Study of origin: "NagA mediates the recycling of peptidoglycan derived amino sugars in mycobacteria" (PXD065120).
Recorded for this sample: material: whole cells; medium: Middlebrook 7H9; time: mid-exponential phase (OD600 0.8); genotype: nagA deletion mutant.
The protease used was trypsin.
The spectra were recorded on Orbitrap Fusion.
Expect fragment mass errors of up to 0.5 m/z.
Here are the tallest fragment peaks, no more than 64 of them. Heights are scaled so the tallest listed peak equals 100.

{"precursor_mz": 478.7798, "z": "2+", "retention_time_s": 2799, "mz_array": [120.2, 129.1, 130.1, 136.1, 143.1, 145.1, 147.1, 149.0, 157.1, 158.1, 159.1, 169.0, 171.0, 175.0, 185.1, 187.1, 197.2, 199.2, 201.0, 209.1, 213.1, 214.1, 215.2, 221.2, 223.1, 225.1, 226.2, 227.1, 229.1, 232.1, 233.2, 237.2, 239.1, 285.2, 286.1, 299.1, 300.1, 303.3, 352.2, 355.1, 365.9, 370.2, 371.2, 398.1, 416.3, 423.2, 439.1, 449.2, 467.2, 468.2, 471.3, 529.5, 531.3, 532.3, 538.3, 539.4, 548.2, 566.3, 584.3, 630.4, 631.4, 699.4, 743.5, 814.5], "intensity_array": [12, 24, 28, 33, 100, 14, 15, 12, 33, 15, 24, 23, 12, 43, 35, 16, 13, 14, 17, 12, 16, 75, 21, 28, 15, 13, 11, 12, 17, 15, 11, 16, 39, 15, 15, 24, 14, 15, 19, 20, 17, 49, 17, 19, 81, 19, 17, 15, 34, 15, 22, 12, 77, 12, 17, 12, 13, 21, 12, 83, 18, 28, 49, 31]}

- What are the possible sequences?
  AAALVDLAGR (confidence 99%)

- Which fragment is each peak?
  b2 = 143.1, y1-H2O = 157.1, y1 = 175.0, b3 = 214.1, y2 = 232.1, y3-H2O = 285.2, y3 = 303.3, y4 = 416.3, y5 = 531.3, y5 isotope = 532.3, y6 = 630.4, y6 isotope = 631.4, y7 = 743.5, y8 = 814.5